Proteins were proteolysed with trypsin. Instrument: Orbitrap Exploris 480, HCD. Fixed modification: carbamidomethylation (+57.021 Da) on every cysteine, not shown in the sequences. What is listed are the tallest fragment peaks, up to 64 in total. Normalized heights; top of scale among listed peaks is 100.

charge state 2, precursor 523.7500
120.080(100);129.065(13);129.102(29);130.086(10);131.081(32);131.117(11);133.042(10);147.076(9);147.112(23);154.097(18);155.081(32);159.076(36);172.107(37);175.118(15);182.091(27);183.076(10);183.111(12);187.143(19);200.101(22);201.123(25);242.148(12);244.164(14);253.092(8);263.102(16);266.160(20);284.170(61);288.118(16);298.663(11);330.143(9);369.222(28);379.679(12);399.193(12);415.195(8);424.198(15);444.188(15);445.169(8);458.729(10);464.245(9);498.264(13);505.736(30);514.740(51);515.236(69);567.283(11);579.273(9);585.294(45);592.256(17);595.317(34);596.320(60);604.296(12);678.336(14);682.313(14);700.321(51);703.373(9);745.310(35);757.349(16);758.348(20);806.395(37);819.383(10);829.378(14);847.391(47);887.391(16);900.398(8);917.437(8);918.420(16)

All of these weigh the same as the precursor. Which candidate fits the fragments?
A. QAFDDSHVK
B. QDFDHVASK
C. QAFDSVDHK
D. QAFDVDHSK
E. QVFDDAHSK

C fits best. A count of matched b and y ions gives 8 for A, 3 for B, 10 for C, 8 for D and 3 for E.

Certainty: 0.99
Identified fragments: imm F at 120.080, prec-NH3^2 at 515.236, y2 at 284.170, prec-H2O^2 at 514.740, y6 at 700.321, y7 at 847.391, y5 at 585.294, a2 at 172.107, b7-H2O at 745.310, y1-H2O at 129.102, b2-H2O at 182.091, y1 at 147.112, b2 at 200.101, y2-H2O at 266.160, internal FD at 263.102, y8 at 918.420, b4-H2O at 444.188, y7^2 at 424.198, y6-H2O at 682.313, y7-H2O at 829.378, y4 at 498.264, y3 at 399.193, y5-H2O at 567.283, b2-NH3 at 183.076, y1-NH3 at 130.086, b3-NH3 at 330.143, y7-H2O^2 at 415.195, b4-NH3 at 445.169, internal DH at 253.092